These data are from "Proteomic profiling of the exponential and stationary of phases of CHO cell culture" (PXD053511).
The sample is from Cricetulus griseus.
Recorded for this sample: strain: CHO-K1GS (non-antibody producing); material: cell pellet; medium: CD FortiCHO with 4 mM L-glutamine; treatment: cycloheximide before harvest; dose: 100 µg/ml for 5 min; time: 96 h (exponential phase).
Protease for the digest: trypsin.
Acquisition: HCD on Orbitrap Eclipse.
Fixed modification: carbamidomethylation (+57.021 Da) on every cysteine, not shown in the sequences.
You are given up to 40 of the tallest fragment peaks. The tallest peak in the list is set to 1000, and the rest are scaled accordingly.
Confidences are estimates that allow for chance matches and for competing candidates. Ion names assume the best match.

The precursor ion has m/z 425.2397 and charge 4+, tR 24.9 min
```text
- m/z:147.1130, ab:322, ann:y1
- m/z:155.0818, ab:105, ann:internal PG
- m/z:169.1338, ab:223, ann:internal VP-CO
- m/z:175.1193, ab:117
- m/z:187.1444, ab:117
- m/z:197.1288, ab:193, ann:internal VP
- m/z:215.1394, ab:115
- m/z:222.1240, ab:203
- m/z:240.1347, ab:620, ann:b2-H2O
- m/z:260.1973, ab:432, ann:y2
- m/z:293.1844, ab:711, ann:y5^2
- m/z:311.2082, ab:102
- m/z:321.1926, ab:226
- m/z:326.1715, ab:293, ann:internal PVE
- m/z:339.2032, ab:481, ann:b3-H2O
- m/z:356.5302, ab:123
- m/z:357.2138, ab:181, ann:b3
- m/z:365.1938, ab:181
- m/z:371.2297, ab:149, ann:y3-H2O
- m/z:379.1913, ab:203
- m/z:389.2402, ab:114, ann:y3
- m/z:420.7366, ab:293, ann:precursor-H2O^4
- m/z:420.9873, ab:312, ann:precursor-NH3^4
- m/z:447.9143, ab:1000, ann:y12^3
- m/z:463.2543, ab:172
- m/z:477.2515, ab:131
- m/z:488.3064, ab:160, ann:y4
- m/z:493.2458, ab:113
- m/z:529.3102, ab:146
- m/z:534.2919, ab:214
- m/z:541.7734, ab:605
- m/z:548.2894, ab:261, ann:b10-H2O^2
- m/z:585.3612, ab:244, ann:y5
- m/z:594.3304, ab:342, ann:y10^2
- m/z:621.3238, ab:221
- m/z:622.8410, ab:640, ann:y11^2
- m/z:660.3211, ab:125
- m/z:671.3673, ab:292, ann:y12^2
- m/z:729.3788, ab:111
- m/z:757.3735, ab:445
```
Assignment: EKVPGPDRPHPVEIK (high)
Calculated mass: 1696.9261 Da; Precursor mass error: +2.1 ppm; Bond coverage: 8 of 14